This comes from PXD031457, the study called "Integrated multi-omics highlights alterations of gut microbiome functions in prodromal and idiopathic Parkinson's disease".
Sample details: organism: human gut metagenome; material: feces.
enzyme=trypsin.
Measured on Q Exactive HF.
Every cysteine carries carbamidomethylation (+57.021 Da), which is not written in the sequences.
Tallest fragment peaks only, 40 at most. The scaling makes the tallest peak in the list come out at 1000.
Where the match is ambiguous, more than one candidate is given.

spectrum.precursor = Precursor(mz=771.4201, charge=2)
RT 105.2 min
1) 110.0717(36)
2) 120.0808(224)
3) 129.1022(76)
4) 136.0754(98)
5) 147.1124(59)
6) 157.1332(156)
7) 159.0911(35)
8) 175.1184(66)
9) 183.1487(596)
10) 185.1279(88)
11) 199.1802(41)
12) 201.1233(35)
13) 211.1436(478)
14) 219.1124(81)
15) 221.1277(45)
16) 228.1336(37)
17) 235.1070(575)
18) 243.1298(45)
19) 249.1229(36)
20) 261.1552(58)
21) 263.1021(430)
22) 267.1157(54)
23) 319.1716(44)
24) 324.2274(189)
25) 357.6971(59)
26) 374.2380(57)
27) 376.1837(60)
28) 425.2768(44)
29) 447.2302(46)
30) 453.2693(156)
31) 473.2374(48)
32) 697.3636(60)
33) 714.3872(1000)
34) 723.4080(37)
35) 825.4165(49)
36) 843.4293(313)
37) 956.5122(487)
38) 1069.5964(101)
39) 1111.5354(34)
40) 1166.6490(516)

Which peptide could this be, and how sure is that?
#1 DFLPILEPAVQSGR - high

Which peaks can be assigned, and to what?
175.12: y1 | 319.17: y3 | 447.23: y4 | 714.39: y7 | 357.70: y7²⁺ | 843.43: y8 | 956.51: y9 | 1069.60: y10 | 1166.65: y11 | 263.10: b2 | 376.18: b3 | 473.24: b4 | 697.36: y7-NH3 | 825.42: y8-H2O | 235.11: a2 | 183.15: int(LP-CO) | 211.14: int(LP) | 228.13: int(VQ) | 324.23: int(LPI) | 453.27: int(PILE) | 120.08: F immonium

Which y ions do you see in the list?
y1, y3, y4, y7, y8, y9, y10 and y11.

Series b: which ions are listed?
b2, b3 and b4.

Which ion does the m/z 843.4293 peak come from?
What appears at m/z 843.4293 is y8, namely the last 8 residues (EPAVQSGR), charge 1+.

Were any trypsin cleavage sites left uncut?
Zero missed sites.